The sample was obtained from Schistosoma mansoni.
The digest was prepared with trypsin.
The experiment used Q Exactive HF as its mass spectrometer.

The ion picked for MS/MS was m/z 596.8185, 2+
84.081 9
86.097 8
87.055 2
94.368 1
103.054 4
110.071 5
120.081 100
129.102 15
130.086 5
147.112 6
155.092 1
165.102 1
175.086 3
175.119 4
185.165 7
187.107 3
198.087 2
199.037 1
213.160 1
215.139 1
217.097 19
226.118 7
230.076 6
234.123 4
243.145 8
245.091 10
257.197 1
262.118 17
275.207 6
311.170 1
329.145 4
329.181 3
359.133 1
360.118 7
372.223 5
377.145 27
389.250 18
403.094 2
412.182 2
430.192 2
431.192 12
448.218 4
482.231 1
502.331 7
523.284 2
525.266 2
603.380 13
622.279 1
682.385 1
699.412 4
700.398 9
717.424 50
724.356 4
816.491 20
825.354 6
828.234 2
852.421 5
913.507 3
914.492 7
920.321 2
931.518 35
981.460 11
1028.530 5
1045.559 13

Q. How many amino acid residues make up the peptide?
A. 10 amino acid residues.

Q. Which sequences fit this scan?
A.
1. FNDVNTINKK | near certain, 99%

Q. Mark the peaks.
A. 120.081 [immonium F] | 717.424 [y6] | 931.518 [y8] | 377.145 [b3] | 816.491 [y7] | 389.250 [y3] | 262.118 [b2] | 129.102 [y1-H2O] | 603.380 [y5] | 1045.559 [y9] | 245.091 [b2-NH3] | 84.081 [immonium K-NH3] | 700.398 [y6-NH3] | 243.145 [internal NK] | 86.097 [immonium L/I] | 360.118 [b3-NH3] | 914.492 [y8-NH3] | 502.331 [y4] | 275.207 [y2] | 147.112 [y1] | 230.076 [internal ND] | 372.223 [y3-NH3] | 130.086 [y1-NH3] | 234.123 [a2] | 699.412 [y6-H2O] | 329.145 [internal NDV] | 329.181 [internal NTI] | 913.507 [y8-H2O] | 87.055 [immonium N] | 430.192 [internal DVNT] | 523.284 [y9++] | 257.197 [y2-H2O] | 215.139 [internal TI] | 359.133 [b3-H2O] | 311.170 [internal NTI-H2O]